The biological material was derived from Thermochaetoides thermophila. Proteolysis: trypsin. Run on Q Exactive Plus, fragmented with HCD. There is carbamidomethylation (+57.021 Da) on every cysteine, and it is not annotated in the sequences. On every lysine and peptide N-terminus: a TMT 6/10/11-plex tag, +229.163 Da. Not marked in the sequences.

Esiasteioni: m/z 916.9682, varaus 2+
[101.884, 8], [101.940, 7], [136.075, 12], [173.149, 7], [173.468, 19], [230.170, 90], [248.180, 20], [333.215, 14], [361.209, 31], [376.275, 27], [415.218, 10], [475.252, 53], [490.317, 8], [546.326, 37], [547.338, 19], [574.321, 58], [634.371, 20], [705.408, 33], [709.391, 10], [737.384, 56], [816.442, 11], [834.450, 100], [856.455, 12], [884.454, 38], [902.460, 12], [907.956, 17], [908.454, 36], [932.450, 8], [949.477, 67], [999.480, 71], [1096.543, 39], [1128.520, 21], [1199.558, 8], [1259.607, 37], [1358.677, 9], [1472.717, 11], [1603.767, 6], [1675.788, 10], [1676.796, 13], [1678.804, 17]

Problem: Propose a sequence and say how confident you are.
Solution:
- MNVYFN(+0.98)EASGNK [secure]

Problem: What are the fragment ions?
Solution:
* 136.075 = Y immonium
* 230.170 = intact tag
* 333.215 = a1
* 361.209 = b1
* 376.275 = y1
* 475.252 = b2
* 490.317 = y2
* 546.326 = a3
* 547.338 = y3
* 574.321 = b3
* 634.371 = y4
* 705.408 = y5
* 709.391 = a4
* 737.384 = b4
* 816.442 = y6-H2O
* 834.450 = y6
* 856.455 = a5
* 884.454 = b5
* 907.956 = parent-H2O++
* 908.454 = parent-NH3++
* 932.450 = y7-NH3
* 949.477 = y7
* 999.480 = b6
* 1096.543 = y8
* 1128.520 = b7
* 1199.558 = b8
* 1259.607 = y9
* 1358.677 = y10
* 1472.717 = y11

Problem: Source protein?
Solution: Tubulin beta chain (CTHT_0041050, G0SA54, Chaetomium thermophilum), residues 47 to 58.

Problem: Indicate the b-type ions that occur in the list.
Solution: b1, b2, b3, b4, b5, b6, b7 and b8.